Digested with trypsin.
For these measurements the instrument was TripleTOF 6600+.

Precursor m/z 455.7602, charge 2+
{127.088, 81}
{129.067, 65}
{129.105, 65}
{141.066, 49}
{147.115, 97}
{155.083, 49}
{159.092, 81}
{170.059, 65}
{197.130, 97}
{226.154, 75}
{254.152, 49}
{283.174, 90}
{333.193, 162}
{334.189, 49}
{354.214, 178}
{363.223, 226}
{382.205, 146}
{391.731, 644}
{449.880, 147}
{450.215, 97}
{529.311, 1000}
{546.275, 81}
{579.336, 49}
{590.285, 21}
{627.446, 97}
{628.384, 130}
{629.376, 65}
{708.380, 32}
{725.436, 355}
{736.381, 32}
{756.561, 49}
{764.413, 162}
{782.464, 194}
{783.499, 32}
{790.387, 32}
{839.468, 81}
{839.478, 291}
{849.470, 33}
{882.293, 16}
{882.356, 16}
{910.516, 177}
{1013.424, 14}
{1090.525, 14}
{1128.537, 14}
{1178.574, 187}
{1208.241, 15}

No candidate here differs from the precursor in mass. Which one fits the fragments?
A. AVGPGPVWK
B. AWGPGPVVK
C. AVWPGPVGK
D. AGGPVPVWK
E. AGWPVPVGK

D.

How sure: 99%
Marked peaks:
- y1, 147.115
- y2, 333.193
- y4, 529.311
- y5, 628.384
- y6, 725.436
- y6++, 363.223
- y7, 782.464
- y7++, 391.731
- y8, 839.478
- b2, 129.067
- b5, 382.205
- b8, 764.413
- a5, 354.214
- precursor, 910.516
- internal GP-CO, 127.088
- internal GP, 155.083
- internal PV, 197.130
- internal GPV, 254.152
- imm W, 159.092